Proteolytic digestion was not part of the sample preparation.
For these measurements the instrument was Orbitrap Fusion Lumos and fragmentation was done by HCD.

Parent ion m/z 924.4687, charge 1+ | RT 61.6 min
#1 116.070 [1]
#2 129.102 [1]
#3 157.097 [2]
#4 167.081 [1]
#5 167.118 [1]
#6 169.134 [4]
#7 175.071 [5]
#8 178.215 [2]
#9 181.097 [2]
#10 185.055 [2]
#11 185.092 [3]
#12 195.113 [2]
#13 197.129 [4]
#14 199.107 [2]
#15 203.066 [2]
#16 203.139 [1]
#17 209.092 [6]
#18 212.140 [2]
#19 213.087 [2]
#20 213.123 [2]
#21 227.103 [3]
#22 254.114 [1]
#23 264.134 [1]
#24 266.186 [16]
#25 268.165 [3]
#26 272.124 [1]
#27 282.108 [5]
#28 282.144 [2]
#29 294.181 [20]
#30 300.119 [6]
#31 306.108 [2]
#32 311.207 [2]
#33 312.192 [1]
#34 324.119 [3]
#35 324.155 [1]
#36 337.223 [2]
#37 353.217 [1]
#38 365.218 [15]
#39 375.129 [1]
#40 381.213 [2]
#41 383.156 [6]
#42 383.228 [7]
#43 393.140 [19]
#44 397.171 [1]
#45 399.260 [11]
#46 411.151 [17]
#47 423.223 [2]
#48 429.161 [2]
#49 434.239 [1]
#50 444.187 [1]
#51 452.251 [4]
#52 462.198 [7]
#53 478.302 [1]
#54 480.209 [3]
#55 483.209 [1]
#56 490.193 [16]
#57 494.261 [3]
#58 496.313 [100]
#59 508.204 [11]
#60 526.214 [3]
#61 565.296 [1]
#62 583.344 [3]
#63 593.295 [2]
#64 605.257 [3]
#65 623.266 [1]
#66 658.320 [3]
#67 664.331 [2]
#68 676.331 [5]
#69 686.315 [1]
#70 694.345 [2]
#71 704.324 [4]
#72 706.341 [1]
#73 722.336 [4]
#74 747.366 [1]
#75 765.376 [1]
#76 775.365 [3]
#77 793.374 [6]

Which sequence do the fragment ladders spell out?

The uncharged mass of the precursor at m/z 924.4687 (1+) is 923.461 Da.

y series, C-terminal end first, starting from the mass of water plus a proton (19.018):
y2 203.139: +184.121 = perhaps A + L/I (order unknown)
y4 399.260: +196.121 = perhaps P + V (order unknown)
y5 496.313: +97.053 = P
y6 583.344: +87.031 = S
Gap from the last y ion to MH+: 341.12 = residues not identified by this step

b-ion series, N-terminus onward, starting at 1.007 (a proton):
b2 227.103: +226.096 = perhaps E + P (order unknown)
b4 429.161: +202.058 = perhaps A + M, or C + V, or D + S (order unknown)
b5 526.214: +97.053 = P
b6 623.266: +97.052 = P
b7 722.336: +99.070 = V
b8 793.374: +71.038 = A
Gap from the last b ion to MH+ - H2O: 113.08 = L/I

b 227.103 plus y 583.344 differs from the neutral mass plus two protons by 115.03 = D

Together the steps give (226.096 Da)DSPPVAL, with each open stretch written as its mass. L = Leu or Ile.

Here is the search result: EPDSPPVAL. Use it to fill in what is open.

- EP: calculated 226.095, observed 226.096
Total: 923.460 Da calculated, 923.461 Da from the precursor.

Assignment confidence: 99%
Peak identities: 203.139: y2 +AL, 399.260: y4 +PV, 496.313: y5 +P, 583.344: y6 +S, 227.103: b2 +EP, 429.161: b4 +DS, 526.214: b5 +P, 623.266: b6 +P, 722.336: b7 +V, 793.374: b8 +A, 411.151: b4-H2O, 508.204: b5-H2O, 605.257: b6-H2O, 704.324: b7-H2O, 775.365: b8-H2O, 199.107: a2, 694.345: a7, 765.376: a8, 157.097: internal SP-CO, 167.081: internal SP-H2O, 167.118: internal PP-CO, 169.134: internal PV-CO, 175.071: internal DS-CO, 185.055: internal DS-H2O, 185.092: internal SP, 195.113: internal PP, 197.129: internal PV, 203.066: internal DS, 213.087: internal PD, 264.134: internal SPP-H2O, 268.165: internal PVA, 282.108: internal PDS-H2O, 282.144: internal SPP, 294.181: internal PPV, 300.119: internal PDS, 365.218: internal PPVA, 381.213: internal SPPV, 397.171: internal PDSP, 593.295: internal PDSPPV